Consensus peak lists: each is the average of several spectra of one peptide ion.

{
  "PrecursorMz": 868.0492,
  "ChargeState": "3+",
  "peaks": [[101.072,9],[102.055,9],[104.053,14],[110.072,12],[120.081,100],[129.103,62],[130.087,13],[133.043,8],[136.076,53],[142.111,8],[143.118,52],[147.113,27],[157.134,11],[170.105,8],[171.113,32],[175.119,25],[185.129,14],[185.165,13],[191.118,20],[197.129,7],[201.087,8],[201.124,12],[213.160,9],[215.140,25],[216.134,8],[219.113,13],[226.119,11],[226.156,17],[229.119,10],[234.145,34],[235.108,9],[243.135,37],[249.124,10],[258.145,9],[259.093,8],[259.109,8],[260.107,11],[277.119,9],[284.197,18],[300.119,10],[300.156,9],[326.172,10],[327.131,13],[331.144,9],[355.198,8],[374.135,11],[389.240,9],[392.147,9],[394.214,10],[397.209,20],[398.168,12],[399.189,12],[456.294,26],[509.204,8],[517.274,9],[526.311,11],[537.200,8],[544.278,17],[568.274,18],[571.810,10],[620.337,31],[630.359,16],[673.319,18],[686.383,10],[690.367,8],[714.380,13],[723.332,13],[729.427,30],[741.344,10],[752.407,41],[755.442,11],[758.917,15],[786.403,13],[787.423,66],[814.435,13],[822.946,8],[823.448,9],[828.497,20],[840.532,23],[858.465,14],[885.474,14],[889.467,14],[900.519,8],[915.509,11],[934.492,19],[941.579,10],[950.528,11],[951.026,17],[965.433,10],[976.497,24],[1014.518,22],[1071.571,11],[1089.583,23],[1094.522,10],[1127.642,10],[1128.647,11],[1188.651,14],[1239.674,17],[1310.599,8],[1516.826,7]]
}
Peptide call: EFDYLFFSDQDTC[Carbamidomethyl]FPSDVIEK (fairly high)
Elemental formula: C119H164N24O40S; Calculated mass: 2601.1257 Da; Residues whose order the peaks leave open: E1-F2, Y4-Q10, D11-T12, S16-V18, I19-E20
Fragment assignments:
immonium Q: 101.072
a1: 102.055
immonium F: 120.081
y1-H2O: 129.103
y1-NH3: 130.087
immonium C(cam): 133.043
immonium Y: 136.076
y1: 147.113
a2: 249.124
y2-H2O: 258.145
b2-H2O: 259.109
b2: 277.119
PSD internal: 300.119
b3-H2O: 374.135
y3: 389.240
b3: 392.147
y7²⁺: 394.214
PSDV internal: 399.189
b4-H2O: 537.200
y6: 690.367
y7: 787.423
y8: 934.492
y9: 1094.522
y11: 1310.599

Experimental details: This sample is of Escherichia coli origin. Spectra were acquired by HCD fragmentation.